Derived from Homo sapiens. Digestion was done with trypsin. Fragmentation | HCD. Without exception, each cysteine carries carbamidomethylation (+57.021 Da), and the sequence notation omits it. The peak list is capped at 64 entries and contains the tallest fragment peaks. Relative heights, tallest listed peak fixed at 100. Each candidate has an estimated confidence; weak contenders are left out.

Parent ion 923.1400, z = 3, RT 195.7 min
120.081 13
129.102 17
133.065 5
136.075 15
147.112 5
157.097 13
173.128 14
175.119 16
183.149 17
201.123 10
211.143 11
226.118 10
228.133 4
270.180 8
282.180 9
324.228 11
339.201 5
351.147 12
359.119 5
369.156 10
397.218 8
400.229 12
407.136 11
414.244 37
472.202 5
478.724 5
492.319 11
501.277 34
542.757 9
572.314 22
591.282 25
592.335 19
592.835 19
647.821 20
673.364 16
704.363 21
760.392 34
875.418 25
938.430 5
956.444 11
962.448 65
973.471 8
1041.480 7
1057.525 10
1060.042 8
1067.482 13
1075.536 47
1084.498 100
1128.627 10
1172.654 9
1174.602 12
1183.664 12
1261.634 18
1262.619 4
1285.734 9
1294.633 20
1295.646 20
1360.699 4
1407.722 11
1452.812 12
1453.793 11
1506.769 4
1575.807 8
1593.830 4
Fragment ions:
  175.12 y1
  414.24 y4
  501.28 y5
  572.31 y6
  673.36 y7
  760.39 y8
  875.42 y9
  962.45 y10
  1075.54 y11
  1174.60 y12
  1261.63 y13
  1360.70 y14
  359.12 b3
  472.20 b4
  956.44 b8
  478.72 b8++
  1084.50 b9
  542.76 b9++
  591.28 b10++
  1294.63 b11
  647.82 b11++
  1407.72 b12
  704.36 b12++
  1593.83 b14
  397.22 y4-NH3
  1057.53 y11-H2O
  938.43 b8-H2O
  1067.48 b9-NH3
  1575.81 b14-H2O
  173.13 internal SL-CO
  183.15 internal PL-CO
  201.12 internal SL
  211.14 internal PL
  226.12 internal QP
  324.23 internal PLL
  339.20 internal LQP
  120.08 Imm-F
  1295.65 b11 M+1
Putative peptide: (carb)-GEELFHSLQPLLVSVLSDSTASPAAR, 99%
Modifications: carbamylation on the N-terminus | Calculated monoisotopic mass: 2766.4188 Da | Mass error: -7.5 ppm | Explained intensity: 73% | Bond coverage: 18 of 25 | Measured neutral mass: 2766.398 Da | Stretches of unproven order: G1-E3, F5-L8, P23-A25